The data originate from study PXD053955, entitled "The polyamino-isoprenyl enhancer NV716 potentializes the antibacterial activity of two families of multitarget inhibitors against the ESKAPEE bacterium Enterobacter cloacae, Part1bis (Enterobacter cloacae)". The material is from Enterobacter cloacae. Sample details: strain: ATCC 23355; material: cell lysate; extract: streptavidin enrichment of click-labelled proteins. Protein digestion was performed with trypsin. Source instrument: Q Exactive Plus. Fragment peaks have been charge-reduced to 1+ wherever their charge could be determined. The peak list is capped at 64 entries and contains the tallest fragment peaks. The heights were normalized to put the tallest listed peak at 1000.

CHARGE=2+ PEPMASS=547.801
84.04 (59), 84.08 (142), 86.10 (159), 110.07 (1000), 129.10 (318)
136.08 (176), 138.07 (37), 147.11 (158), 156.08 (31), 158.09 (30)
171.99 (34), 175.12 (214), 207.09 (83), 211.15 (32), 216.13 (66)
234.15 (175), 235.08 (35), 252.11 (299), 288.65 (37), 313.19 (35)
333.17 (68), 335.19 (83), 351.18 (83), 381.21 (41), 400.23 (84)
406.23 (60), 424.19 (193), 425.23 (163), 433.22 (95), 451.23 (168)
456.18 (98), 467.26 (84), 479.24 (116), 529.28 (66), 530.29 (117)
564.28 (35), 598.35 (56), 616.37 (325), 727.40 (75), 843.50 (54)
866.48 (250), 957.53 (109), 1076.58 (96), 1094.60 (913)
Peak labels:
y1: 147.11
y2: 234.15
y3: 335.19
y4: 406.23
y6: 616.37
y8: 843.50
y9: 957.53
b2: 252.11
b3: 351.18
b4: 479.24
b5^2+: 288.65
y1-H2O: 129.10
y2-H2O: 216.13
y6-H2O: 598.35
y7-NH3: 727.40
b2-NH3: 235.08
b3-H2O: 333.17
p: 1094.60
PL internal: 211.15
imm. Q-NH3: 84.04
imm. K-NH3: 84.08
imm. L/I: 86.10
imm. H: 110.07
First choice: HNVQPLATSK, probability 0.99
Modifications: none
Backbone bonds with an ion: 9 of 9
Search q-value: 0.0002
Stretches of unproven order: none